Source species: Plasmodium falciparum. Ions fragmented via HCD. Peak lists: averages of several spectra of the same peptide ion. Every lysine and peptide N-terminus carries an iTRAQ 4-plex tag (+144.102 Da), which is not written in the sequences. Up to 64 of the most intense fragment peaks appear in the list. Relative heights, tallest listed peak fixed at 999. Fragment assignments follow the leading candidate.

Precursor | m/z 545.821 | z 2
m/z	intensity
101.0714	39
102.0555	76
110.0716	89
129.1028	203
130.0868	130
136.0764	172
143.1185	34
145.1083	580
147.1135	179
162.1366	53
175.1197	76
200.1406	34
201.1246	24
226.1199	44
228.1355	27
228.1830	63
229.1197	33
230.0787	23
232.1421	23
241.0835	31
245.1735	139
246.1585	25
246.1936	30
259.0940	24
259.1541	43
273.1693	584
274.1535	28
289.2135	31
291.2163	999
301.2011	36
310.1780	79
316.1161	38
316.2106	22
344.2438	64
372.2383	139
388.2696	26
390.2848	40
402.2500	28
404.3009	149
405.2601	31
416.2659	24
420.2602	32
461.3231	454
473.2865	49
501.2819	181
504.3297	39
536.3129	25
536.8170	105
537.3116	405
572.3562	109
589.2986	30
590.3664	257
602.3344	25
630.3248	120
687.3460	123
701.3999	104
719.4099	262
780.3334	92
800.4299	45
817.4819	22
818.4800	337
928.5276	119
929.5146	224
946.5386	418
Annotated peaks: 291.2163 y1, 404.3009 y2, 461.3231 y3, 590.3664 y4, 719.4099 y5, 818.4800 y6, 273.1693 b1, 372.2383 b2, 501.2819 b3, 630.3248 b4, 687.3460 b5, 800.4299 b6, 572.3562 y4-H2O, 701.3999 y5-H2O, 245.1735 a1, 344.2438 a2, 473.2865 a3, 602.3344 a4, 536.8170 precursor-H2O++, 537.3116 precursor-NH3++, 201.1246 int. VE-CO, 229.1197 int. VE, 241.0835 int. EE-H2O, 259.0940 int. EE, 316.1161 int. EEG, 101.0714 imm(Q), 102.0555 imm(E), 145.1083 intact tag
Ranking: {"QVEEGIK": 0.99}
Intensity explained: 68%
Order taken from the database: none